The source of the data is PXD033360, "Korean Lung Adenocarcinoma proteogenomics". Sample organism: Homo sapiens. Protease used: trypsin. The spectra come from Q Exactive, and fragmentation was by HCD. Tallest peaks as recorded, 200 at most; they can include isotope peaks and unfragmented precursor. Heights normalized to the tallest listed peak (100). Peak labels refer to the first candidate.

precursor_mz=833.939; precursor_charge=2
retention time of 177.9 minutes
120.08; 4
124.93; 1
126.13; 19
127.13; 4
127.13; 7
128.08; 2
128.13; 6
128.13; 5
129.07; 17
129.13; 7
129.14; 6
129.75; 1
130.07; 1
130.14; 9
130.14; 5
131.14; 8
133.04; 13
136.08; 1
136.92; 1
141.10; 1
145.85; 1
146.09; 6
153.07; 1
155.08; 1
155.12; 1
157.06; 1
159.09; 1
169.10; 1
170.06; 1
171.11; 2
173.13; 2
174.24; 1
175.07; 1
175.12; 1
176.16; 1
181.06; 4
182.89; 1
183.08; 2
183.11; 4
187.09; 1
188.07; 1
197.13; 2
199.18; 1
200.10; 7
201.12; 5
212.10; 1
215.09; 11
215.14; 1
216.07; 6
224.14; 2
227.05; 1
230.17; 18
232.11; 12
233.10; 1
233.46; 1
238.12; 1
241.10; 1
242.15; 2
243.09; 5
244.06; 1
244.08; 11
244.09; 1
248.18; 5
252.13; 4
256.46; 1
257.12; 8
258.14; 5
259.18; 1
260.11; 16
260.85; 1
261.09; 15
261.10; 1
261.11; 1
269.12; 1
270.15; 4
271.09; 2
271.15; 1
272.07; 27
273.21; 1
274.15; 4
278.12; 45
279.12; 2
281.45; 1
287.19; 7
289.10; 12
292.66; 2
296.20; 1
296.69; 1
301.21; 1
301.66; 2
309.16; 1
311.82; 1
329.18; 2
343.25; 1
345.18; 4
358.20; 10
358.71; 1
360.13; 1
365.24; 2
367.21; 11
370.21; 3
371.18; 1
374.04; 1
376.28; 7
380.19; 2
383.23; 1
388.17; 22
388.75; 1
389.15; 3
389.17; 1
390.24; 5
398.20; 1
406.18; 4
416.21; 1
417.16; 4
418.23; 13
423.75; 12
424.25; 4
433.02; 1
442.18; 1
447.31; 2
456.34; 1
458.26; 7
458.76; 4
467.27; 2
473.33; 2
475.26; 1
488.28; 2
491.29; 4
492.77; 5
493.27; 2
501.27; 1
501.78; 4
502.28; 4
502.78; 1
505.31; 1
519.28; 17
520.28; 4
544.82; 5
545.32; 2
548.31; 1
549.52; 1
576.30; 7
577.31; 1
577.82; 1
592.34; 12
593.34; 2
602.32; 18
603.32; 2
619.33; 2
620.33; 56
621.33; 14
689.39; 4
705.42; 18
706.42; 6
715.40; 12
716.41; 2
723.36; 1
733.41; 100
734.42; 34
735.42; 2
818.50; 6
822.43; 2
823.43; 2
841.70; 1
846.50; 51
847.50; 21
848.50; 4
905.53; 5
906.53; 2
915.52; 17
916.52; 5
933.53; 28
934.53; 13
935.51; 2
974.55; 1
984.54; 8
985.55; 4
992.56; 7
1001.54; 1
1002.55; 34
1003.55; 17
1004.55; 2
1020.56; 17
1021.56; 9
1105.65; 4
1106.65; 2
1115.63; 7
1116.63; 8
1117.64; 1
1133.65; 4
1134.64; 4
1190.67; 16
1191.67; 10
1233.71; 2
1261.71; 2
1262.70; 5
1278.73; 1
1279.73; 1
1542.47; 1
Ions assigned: y2 at 278.12, y3 at 406.18, b1 at 287.19, b2 at 418.23, b3 at 519.28, b4 at 620.33, b5 at 733.41, b6 at 846.50, b7 at 933.53, b8 at 1020.56, b9 at 1133.65, b10 at 1190.67, b11 at 1261.71, y2-H2O at 260.11, y3-H2O at 388.17, y3-NH3 at 389.15, b3-H2O at 501.27, b4-H2O at 602.32, b5-H2O at 715.40, b7-H2O at 915.52, b8-H2O at 1002.55, b9-H2O at 1115.63, a2 at 390.24, a3 at 491.29, a4 at 592.34, a5 at 705.42, a6 at 818.50, a7 at 905.53, a8 at 992.56, a9 at 1105.65, a11 at 1233.71, internal-GA at 129.07, internal-SS-H2O at 157.06, internal-LG at 171.11, internal-LS-CO at 173.13, internal-SS at 175.07, internal-LS-H2O at 183.11, internal-TL-H2O at 197.13, internal-AQ at 200.10, internal-LS at 201.12, internal-MT-H2O at 215.09, internal-TL at 215.14, internal-MT at 233.10, internal-LGA at 242.15, internal-GAQ at 257.12, internal-SLG at 258.14, internal-QC[Carbamidomethyl]-CO at 261.10, internal-QC[Carbamidomethyl] at 289.10, internal-SLGA at 329.18, internal-SSLG at 345.18, internal-AQC[Carbamidomethyl] at 360.13, internal-LGAQ at 370.21, internal-GAQC[Carbamidomethyl] at 417.16, imm(C(cam)) at 133.04, intact tag at 230.17, tag reporter at 126.13, tag reporter at 127.13, tag reporter at 127.13, tag reporter at 128.13, tag reporter at 128.13, tag reporter at 129.13, tag reporter at 129.14, tag reporter at 130.14, tag reporter at 130.14, tag reporter at 131.14, y2 isotope at 279.12, y3-H2O isotope at 389.17, b3 isotope at 520.28, a4 isotope at 593.34, b4-H2O isotope at 603.32, b4 isotope at 621.33, a5 isotope at 706.42, b5-H2O isotope at 716.41, b5 isotope at 734.42, b5 2nd isotope at 735.42, b6 isotope at 847.50, b6 2nd isotope at 848.50, a7 isotope at 906.53, b7-H2O isotope at 916.52, b7 isotope at 934.53, b8-H2O isotope at 1003.55, b8-H2O 2nd isotope at 1004.55, b8 isotope at 1021.56, a9 isotope at 1106.65, b9-H2O isotope at 1116.63, b9-H2O 2nd isotope at 1117.64, b9 isotope at 1134.64, b10 isotope at 1191.67
Candidate peptides:
1. [TMT6plex]-GMTTLLSSLGAQC[Carbamidomethyl]V (secure, 99%)
PTMs: a TMT 6/10/11-plex tag on the N-terminus and carbamidomethylation on C13 | Bond coverage: 12 of 13 | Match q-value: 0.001 | Protein match: 2,4-dienoyl-CoA reductase [(3E)-enoyl-CoA-producing], mitochondrial (DECR1, Q16698) | Species: Homo sapiens | Order not fixed by the main ion series: C13-V14